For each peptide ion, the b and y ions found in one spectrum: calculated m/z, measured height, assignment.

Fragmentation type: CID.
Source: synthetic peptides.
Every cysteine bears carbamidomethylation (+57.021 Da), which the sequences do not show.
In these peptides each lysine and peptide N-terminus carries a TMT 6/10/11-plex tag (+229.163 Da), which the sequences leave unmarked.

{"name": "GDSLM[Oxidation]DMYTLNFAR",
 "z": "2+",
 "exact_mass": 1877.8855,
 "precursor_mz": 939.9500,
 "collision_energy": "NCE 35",
 "data": {"287.192": [250, "b1"],"393.224": [125, "y3"],"402.219": [4126, "b2"],"489.251": [2749, "b3"],"507.267": [500, "y4"],"602.335": [1375, "b4"],"620.352": [500, "y5"],"639.286": [375, "y10^2+"],"695.828": [250, "y11^2+"],"721.399": [875, "y6"],"739.344": [250, "y12^2+"],"749.370": [375, "b5"],"796.858": [250, "y13^2+"],"864.397": [5249, "b6"],"884.462": [1500, "y7"],"995.438": [750, "b7"],"1015.503": [10000, "y8"],"1130.530": [1250, "y9"],"1158.501": [875, "b8"],"1259.549": [500, "b9"],"1277.565": [625, "y10"],"1372.633": [500, "b10"],"1390.649": [375, "y11"],"1477.681": [1875, "y12"],"1486.676": [375, "b11"],"1592.708": [125, "y13"],"1633.744": [250, "b12"],"1704.781": [500, "b13"]}}

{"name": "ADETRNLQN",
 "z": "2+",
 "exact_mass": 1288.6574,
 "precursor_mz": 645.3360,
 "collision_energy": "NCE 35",
 "data": {"261.119": [682, "y2"],"301.207": [1364, "b1"],"373.201": [682, "y6^2+"],"374.203": [227, "y3"],"401.716": [1136, "b5^2+"],"416.234": [8184, "b2"],"458.738": [1591, "b6^2+"],"488.246": [454, "y4"],"495.236": [682, "y8^2+"],"515.280": [3181, "b7^2+"],"545.277": [7046, "b3"],"579.309": [10000, "b8^2+"],"646.325": [454, "b4"],"745.395": [4773, "y6"],"802.426": [909, "b5"],"874.438": [3181, "y7"],"989.465": [1591, "y8"],"1029.553": [682, "b7"],"1157.611": [227, "b8"]}}

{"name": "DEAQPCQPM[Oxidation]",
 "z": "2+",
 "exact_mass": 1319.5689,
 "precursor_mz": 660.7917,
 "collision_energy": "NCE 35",
 "data": {"263.106": [3501, "y2"],"345.197": [300, "b1"],"391.165": [200, "y3"],"474.240": [200, "b2"],"545.277": [500, "b3"],"551.195": [200, "y4"],"648.248": [8301, "y5"],"673.335": [10000, "b4"],"770.388": [100, "b5"],"776.307": [400, "y6"],"930.419": [700, "b6"],"1058.477": [8198, "b7"]}}

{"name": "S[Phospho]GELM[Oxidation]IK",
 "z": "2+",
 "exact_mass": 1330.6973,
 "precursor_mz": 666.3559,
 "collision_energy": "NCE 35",
 "data": {"375.243": [500, "y4^2+"],"376.276": [8301, "y1"],"397.169": [4500, "b1"],"454.190": [700, "b2"],"468.275": [300, "y6^2+"],"489.360": [8398, "y2"],"583.233": [6401, "b3"],"636.395": [4399, "y3"],"696.317": [4600, "b4"],"749.479": [6001, "y4"],"843.352": [3301, "b5"],"878.522": [1300, "y5"],"935.543": [10000, "y6"],"956.436": [4500, "b6"]}}